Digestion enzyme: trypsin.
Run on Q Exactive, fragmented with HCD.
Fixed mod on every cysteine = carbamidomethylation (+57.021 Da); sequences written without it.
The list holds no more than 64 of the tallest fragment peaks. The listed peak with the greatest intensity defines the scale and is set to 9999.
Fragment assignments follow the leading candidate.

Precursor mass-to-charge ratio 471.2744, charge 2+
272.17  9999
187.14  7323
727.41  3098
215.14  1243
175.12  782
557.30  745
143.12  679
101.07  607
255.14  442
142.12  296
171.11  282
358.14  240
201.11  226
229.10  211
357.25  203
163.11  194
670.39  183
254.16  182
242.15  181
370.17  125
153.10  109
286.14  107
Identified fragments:
m/z 143.12: int IG-CO
m/z 171.11: int IG
m/z 175.12: y1
m/z 187.14: a2
m/z 215.14: b2
m/z 242.15: int GIA
m/z 255.14: y2-NH3
m/z 272.17: y2
m/z 286.14: int AVD
m/z 370.17: y3-NH3
m/z 557.30: y5
m/z 670.39: y6
m/z 727.41: y7
Call: TIGIAVDPR [near certain]
PTMs: none
Chemical formula: C41H72N12O13
Backbone bonds with an ion: 5 of 8
Order not fixed by the main ion series: T1-I2, A5-D7